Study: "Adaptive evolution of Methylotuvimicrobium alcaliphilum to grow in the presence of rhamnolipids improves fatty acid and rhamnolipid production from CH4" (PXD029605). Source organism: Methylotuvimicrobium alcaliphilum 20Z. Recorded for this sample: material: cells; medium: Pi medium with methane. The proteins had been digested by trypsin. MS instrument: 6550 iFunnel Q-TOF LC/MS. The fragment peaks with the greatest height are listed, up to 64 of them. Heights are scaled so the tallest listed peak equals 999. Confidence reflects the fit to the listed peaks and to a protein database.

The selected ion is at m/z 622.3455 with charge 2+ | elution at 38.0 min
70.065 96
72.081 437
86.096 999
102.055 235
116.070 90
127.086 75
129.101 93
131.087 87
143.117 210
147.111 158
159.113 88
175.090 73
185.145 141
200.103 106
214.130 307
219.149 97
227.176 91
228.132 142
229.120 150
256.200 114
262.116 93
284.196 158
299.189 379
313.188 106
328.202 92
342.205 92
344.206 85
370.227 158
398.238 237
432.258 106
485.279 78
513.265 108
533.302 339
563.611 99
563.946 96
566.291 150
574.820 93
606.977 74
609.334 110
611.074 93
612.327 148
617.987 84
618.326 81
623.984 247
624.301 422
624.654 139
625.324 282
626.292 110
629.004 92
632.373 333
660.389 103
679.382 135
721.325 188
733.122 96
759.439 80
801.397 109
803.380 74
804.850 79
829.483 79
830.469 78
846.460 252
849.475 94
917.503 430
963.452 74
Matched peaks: 432.258 = y4 | 533.302 = y5 | 632.373 = y6 | 846.460 = y8 | 917.503 = y9 | 398.238 = b5 | 513.265 = b6 | 612.327 = b7 | 129.101 = a2 | 228.132 = int GGL | 72.081 = immonium V | 86.096 = immonium L/I
Candidate sequences:
* VGGLADVVTGLSR | 0.90
Error: -13.5 ppm; Matched intensity: 35%; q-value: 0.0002; Protein: Glycogen synthase (glgA2, G4SVS8); Protein positions: 369-381; Protein's organism: Methylotuvimicrobium alcaliphilum; Measured neutral mass: 1242.676 Da; Order not fixed by the main ion series: V1-L4, G10-R13